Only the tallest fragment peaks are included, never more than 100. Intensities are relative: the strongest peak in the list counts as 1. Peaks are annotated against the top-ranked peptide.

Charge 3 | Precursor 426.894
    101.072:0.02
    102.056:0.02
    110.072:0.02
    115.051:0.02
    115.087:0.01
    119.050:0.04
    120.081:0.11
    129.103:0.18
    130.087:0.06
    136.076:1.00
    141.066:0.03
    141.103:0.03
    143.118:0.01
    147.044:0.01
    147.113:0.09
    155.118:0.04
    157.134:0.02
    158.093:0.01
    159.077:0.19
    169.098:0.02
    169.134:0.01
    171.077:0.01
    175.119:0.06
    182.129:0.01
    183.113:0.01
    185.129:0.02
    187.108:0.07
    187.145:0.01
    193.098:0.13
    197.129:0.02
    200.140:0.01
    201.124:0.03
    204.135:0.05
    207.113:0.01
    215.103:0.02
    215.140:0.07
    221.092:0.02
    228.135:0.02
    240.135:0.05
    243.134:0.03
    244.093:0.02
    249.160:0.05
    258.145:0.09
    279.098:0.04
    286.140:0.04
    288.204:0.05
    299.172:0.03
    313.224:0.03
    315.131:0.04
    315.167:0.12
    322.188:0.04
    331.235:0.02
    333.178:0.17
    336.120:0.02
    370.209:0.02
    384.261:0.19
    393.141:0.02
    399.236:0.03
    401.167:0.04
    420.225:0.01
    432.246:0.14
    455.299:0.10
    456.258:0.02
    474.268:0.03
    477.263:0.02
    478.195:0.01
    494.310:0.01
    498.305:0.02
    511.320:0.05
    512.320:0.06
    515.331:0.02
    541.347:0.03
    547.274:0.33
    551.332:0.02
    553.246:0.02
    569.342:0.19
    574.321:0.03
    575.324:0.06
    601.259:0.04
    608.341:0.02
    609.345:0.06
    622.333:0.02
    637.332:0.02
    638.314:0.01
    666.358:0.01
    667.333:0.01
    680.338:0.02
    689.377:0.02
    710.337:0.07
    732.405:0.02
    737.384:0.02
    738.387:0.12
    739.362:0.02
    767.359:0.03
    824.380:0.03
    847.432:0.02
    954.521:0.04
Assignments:
147.113,y1 +K
333.178,y2 +E(cam)
432.246,y3 +V
547.274,y4 +D
710.337,y5 +Y
767.359,y6 +G
824.380,y7 +G
200.140,b2 +KA
313.224,b3 +L
384.261,b4 +A
455.299,b5 +A
512.320,b6 +G
569.342,b7 +G
732.405,b8 +Y
847.432,b9 +D
129.103,y1-H2O
130.087,y1-NH3
315.167,y2-H2O
182.129,b2-H2O
183.113,b2-NH3
494.310,b6-H2O
551.332,b7-H2O
541.347,a7
115.051,internal GG
157.134,internal AL-CO
185.129,internal AL
187.108,internal DV-CO
193.098,internal GY-CO
215.103,internal DV
221.092,internal GY
258.145,internal VE(cam)-CO
279.098,internal YD
286.140,internal VE(cam)
336.120,internal GYD
393.141,internal GGYD
401.167,internal DVE(cam)
136.076,Y immonium
Putative IDs:
- KALAAGGYDVE(cam)K - 0.65
- KALAAGGYDVEK(cam) - 0.10
- none of these - 0.25

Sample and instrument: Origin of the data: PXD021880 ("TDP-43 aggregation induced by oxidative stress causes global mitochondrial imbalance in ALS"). The sample material stems from Mus musculus. Peptides were produced with trypsin as the protease. Acquired on Q Exactive HF. Multiply charged fragments may be listed at their singly charged m/z, since the data were charge-deconvoluted.